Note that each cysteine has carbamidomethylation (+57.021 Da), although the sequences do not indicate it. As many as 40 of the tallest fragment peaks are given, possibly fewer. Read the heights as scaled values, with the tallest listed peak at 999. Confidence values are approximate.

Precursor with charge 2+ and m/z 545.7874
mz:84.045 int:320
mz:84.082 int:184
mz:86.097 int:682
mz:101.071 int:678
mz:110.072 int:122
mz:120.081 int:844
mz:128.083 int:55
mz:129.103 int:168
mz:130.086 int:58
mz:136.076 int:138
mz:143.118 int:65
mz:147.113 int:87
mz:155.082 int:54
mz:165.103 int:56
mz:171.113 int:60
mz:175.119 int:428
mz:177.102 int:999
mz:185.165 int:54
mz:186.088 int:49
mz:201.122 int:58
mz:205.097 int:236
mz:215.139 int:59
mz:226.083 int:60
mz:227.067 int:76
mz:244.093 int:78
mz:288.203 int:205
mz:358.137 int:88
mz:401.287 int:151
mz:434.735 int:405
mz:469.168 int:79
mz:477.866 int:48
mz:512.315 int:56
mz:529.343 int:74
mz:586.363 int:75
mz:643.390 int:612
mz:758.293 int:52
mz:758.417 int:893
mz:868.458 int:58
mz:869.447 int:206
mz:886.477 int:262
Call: GFQDGGQIIR (confidence 99%)
PTMs: none | Monoisotopic mass: 1089.5567 Da | Error: +3.2 ppm | Cleavages seen: 8 of 9 | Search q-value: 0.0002 | Taxon: Anaerostipes caccae | Measured neutral mass: 1089.560 Da
Peak identities: 84.045 -> imm(Q-NH3), 86.097 -> imm(L/I), 101.071 -> imm(Q), 120.081 -> imm(F), 175.119 -> y1+, 177.102 -> a2+, 186.088 -> GQ internal, 205.097 -> b2+, 244.093 -> QD internal, 288.203 -> y2+, 358.137 -> QDGG internal, 401.287 -> y3+, 434.735 -> y8-H2O++, 512.315 -> y4-NH3+, 529.343 -> y4+, 586.363 -> y5+, 643.390 -> y6+, 758.417 -> y7+, 868.458 -> y8-H2O+, 869.447 -> y8-NH3+, 886.477 -> y8+

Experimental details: Organisms in this study: Anaerostipes caccae and Pseudoramibacter alactolyticus. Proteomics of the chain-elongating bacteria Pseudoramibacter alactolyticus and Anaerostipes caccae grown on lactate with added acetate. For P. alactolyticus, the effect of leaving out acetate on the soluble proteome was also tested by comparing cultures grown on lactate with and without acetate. Sample details: material: cells; time: mid-exponential phase. Digestion of the proteins employed trypsin. The peptide ions were fragmented by HCD; the mass spectrometer was Q Exactive.